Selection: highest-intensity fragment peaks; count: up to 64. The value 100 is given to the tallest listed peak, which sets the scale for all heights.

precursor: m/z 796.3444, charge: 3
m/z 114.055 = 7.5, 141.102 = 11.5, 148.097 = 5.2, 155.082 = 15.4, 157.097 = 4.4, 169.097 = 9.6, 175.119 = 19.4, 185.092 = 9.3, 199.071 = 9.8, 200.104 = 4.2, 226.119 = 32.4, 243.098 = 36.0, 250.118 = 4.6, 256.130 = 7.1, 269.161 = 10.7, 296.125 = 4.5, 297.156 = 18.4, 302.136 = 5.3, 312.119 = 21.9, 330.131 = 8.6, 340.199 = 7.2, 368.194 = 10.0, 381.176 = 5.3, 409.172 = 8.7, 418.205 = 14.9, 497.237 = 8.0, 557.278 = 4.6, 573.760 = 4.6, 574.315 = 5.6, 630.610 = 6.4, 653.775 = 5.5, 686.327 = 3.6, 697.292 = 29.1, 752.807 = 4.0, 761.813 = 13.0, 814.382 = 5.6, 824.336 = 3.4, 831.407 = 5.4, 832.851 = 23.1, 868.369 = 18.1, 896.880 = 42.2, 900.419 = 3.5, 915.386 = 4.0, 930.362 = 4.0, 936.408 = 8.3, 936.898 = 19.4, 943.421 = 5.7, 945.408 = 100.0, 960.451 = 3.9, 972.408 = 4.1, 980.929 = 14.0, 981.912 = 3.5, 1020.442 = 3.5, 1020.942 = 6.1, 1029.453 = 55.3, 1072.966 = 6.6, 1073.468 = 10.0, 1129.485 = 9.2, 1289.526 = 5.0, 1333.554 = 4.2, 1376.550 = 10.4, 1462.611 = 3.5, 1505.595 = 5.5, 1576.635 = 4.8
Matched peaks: b1 114.06, internal PA-CO 141.10, internal PG 155.08, internal SP-CO 157.10, internal PA 169.10, y1 175.12, internal SP 185.09, internal GAA 200.10, internal APG 226.12, b2 243.10, internal SPA 256.13, internal APGA 297.16, a3 302.14, b3-H2O 312.12, b3 330.13, internal PGAAA 368.19, b4-H2O 409.17, y4 418.21, internal PGAAAE 497.24, y5-NH3 557.28, y10(2+) 573.76, y11(2+) 653.78, y6-NH3 686.33, y12(2+) 697.29, y13-H2O(2+) 752.81, y13(2+) 761.81, y7-NH3 814.38, y15-NH3(2+) 824.34, y7 831.41, y15(2+) 832.85, y16(2+) 868.37, y17(2+) 896.88, y18-H2O(2+) 936.41, y18-NH3(2+) 936.90, y8-NH3 943.42, y18(2+) 945.41, y8 960.45, y19-NH3(2+) 972.41, y19(2+) 980.93, y20-H2O(2+) 1020.44, y20-NH3(2+) 1020.94, y20(2+) 1029.45, y21(2+) 1072.97, y21(2+) M+1 1073.47, y10-NH3 1129.49, y11-NH3 1289.53, y12-NH3 1376.55, y13-NH3 1505.60, y14-NH3 1576.64
Possible sequences:
#1 [Acetyl]-AESPAPGAAAESC[Carbamidomethyl]GEEQERGGER	confident, 99%
Molecular formula: C93H147N31O41S
Share of listed intensity explained: 89%
Cleavages seen: 16 of 22
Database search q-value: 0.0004
Order not fixed by the main ion series: G14-E15, Q17-R19, G20-E22

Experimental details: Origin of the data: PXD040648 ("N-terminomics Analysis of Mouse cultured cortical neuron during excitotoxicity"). Organism: Mus musculus. Sample details: strain: C57BL/6; material: primary cortical neurons (embryonic, 7 days in vitro); medium: neurobasal medium with B27; extract: N-terminal peptide enrichment (TAILS); fraction: fraction 1. Peptides were generated by digestion with trypsin. Instrument = LTQ Orbitrap; fragmentation = HCD.